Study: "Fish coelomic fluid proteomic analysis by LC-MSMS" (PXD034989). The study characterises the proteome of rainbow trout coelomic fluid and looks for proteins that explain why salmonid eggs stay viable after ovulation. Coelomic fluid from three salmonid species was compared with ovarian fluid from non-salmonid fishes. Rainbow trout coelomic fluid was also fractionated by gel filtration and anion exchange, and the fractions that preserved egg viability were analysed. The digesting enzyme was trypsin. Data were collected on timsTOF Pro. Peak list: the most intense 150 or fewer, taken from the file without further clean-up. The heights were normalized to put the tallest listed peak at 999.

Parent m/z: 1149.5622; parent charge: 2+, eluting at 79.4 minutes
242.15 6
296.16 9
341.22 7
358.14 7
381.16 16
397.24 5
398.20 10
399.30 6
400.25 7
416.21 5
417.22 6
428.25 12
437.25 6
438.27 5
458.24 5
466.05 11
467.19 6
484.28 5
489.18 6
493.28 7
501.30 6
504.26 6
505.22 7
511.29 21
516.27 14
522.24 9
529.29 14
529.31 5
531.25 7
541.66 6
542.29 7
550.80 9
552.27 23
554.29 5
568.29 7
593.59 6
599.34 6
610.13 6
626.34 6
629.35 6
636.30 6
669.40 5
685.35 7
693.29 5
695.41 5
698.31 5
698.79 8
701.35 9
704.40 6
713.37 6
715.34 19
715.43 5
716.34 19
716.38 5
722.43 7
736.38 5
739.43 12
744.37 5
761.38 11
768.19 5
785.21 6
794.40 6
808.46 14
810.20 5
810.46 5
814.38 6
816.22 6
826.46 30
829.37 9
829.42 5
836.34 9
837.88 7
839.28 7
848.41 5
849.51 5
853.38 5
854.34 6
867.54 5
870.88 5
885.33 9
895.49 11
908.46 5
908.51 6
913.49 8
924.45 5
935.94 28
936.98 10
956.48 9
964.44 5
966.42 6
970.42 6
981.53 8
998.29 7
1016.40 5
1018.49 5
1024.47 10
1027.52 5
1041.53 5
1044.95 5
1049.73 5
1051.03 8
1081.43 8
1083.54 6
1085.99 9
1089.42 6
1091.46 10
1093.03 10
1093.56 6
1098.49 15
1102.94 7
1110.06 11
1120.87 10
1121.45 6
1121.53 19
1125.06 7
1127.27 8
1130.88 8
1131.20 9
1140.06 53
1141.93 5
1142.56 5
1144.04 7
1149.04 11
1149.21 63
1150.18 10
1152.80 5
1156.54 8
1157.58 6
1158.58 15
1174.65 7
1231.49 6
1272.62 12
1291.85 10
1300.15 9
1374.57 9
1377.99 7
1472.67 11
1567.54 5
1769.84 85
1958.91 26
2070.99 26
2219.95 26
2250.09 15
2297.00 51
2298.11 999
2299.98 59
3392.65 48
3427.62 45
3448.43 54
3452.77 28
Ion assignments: 437.25 -> y_3 | 552.27 -> y_4 | 715.34 -> y_5 | 956.48 -> y_7 | 1027.52 -> y_8 | 1472.67 -> y_12 | 1769.84 -> y_15 | 935.94 -> y_16^2 | 2070.99 -> y_18 | 341.22 -> b_4 | 428.25 -> b_5 | 529.29 -> b_6 | 626.34 -> b_7 | 739.43 -> b_8 | 826.46 -> b_9 | 913.49 -> b_10 | 1157.58 -> b_12 | 698.31 -> y_5-NH3 | 1083.54 -> y_19-H2O^2 | 511.29 -> b_6-H2O | 808.46 -> b_9-H2O | 895.49 -> b_10-H2O | 501.30 -> a_6 | 2298.11 -> prec
Top candidate: GGILSTPLSSDENAQLYDYVR (prob. 90%)
Calculated monoisotopic mass: 2297.1176 Da
Share of listed intensity explained: 51%
Backbone bonds with an ion: 14 of 20
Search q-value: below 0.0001
Protein: Tetranectin-like (LOC113062190, A0A6P6LSZ8)
Measured neutral mass: 2297.110 Da
Stretches of unproven order: G1-I3, D11-E12, Q15-L16, Y19-R21